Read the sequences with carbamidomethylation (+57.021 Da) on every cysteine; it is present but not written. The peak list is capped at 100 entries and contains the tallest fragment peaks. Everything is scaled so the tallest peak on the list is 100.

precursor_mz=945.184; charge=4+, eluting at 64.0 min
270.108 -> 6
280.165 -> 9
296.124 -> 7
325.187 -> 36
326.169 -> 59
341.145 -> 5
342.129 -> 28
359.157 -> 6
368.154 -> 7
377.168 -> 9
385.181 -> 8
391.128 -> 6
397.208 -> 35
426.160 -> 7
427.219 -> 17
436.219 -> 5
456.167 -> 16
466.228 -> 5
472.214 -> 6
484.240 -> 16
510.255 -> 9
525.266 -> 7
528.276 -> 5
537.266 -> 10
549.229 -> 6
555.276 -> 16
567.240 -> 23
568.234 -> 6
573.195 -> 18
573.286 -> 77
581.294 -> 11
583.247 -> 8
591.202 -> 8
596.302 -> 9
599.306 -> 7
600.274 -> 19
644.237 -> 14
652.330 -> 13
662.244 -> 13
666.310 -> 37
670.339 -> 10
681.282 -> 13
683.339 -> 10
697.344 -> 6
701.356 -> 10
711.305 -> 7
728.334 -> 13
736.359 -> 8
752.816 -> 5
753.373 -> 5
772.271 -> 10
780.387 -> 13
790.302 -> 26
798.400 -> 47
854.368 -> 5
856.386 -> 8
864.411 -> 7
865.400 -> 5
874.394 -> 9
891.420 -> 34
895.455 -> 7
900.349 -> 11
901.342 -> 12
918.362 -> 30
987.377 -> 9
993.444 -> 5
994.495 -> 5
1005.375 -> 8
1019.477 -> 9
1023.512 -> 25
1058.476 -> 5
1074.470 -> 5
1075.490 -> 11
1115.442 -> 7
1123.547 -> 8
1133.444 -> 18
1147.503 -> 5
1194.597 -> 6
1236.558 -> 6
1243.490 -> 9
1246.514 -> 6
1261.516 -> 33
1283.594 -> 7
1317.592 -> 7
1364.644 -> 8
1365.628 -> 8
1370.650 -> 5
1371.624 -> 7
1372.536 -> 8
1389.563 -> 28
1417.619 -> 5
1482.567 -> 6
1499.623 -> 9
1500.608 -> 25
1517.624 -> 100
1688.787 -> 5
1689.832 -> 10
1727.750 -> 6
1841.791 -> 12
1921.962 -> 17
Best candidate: EAGGEM(ox)AQQSQQQQPINPDEPQPSIETAAQPVEASA (confidence 90%)
PTMs: oxidation on M6; Formula: C155H245N45O63S; Calculated mass: 3776.7072 Da; Intensity explained: 61%; Bond coverage: 14 of 35; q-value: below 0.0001; Protein: Uncharacterized protein (SMACR_04566, A0A8S9A3H8); Location: 623-658; Organism: Sordaria macrospora; Measured neutral mass: 3776.707 Da; Order not fixed by the main ion series: E1-M6, P15-I16, P18-A29, P31-V32, E33-A36
Annotated peaks: 325.19 is internal PIN, 326.17 is internal PVE, 342.13 is internal PDE, 359.16 is y4-H2O+, 377.17 is y4+, 385.18 is internal QQQ, 391.13 is internal GGEM(ox), 397.21 is internal PVEA, 426.16 is b5-H2O+, 427.22 is internal PSIE, 472.21 is internal QQSQ, 484.24 is internal PVEAS, 537.27 is internal PINPD, 555.28 is y6-H2O+, 567.24 is internal PDEPQ, 573.20 is b6-H2O+, 573.29 is y6+, 591.20 is b6+, 599.31 is internal PSIETA, 644.24 is b7-H2O+, 652.33 is internal PQPSIE, 662.24 is b7+, 666.31 is internal PINPDE, 683.34 is y7-H2O+, 701.36 is y7+, 790.30 is b8+, 900.35 is b9-H2O+, 901.34 is b9-NH3+, 918.36 is b9+, 987.38 is b10-H2O+, 1005.38 is b10+, 1115.44 is b11-H2O+, 1133.44 is b11+, 1243.49 is b12-H2O+, 1261.52 is b12+, 1372.54 is b13-NH3+, 1389.56 is b13+, 1499.62 is b14-H2O+, 1500.61 is b14-NH3+, 1517.62 is b14+, 1727.75 is b16+, 1841.79 is b17+

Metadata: Sample from Sordaria macrospora. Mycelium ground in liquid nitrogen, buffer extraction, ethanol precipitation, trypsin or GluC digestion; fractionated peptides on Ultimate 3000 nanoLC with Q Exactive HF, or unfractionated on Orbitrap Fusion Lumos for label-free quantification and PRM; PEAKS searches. Recorded for this sample: strain: R19027 (wild type); genotype: wild type; genome: PRJNA391581; material: mycelium; time: 7 days; medium: BMM liquid medium; method: trypsin digestion, pH 8. Proteins were cut into peptides with trypsin.